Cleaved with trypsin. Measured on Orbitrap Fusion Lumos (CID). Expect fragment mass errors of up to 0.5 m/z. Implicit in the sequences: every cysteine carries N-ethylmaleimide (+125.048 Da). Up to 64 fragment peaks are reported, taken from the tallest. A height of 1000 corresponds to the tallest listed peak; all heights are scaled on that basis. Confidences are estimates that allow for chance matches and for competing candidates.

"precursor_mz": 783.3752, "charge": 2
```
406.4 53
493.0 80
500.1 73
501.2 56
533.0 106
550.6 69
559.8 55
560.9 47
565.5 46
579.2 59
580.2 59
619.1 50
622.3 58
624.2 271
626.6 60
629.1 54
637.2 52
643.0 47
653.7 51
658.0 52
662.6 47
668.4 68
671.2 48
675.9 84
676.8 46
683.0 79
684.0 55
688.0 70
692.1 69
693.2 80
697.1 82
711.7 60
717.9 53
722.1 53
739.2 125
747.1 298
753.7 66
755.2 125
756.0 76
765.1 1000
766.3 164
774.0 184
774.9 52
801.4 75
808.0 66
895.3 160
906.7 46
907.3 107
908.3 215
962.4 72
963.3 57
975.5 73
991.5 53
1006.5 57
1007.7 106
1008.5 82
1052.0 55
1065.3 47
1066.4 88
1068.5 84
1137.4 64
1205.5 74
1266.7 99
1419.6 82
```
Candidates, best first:
  WLEELSDSISSSGR (fairly confident, 90%)
Formula: C66H104N18O26
Calculated mass: 1564.7369 Da
Share of listed intensity explained: 12%
Neutral mass: 1564.736 Da
Assignments:
y5	493.0
b5	671.2
y7	693.2
prec-H2O++	774.0
y9	895.3
y11	1137.4
y12	1266.7